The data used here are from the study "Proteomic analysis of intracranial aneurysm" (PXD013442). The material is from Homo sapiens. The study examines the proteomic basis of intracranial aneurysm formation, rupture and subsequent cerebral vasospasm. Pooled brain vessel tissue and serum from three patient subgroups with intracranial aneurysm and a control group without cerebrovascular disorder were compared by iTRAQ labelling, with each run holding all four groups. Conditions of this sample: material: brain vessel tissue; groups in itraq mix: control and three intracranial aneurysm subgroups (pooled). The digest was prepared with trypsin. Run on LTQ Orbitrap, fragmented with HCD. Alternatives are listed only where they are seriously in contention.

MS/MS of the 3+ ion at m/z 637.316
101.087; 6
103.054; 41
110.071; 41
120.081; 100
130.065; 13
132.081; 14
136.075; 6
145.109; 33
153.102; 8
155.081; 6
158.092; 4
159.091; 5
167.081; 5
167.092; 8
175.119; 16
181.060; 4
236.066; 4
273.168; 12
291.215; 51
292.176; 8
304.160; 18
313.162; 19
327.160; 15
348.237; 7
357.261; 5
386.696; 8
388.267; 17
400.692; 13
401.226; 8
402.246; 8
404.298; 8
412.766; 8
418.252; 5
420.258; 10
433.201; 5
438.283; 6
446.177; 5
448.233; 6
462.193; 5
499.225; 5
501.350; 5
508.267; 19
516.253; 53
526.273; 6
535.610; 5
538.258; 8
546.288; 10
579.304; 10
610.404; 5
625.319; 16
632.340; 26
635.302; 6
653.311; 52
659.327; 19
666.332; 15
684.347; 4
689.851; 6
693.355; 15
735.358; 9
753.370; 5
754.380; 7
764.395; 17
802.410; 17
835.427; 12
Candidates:
* [iTRAQ4plex]-QQDHFFQAAFLEER (near certain, 99%)
Mods: an iTRAQ 4-plex tag on the N-terminus
Chemical formula: C84[13C]3H124N23[15N]O25
Calculated monoisotopic mass: 1908.9240 Da
Intensity explained: 50%
Bond coverage: 12 of 13
Protein's organism: Homo sapiens
Precursor neutral mass: 1908.926 Da
Order taken from the database: F6-Q7
Labelled peaks:
120.081	imm(F)
516.253	b3
653.311	b4
110.071	imm(H)
145.109	whole tag
304.160	y2
764.395	y6
175.119	y1
625.319	a4
693.355	y5
327.160	b4^2+
400.692	b5^2+
273.168	b1
835.427	y7
546.288	y4
401.226	b2
538.258	b7^2+
635.302	b4-H2O
433.201	y3
499.225	b3-NH3
158.092	y1-NH3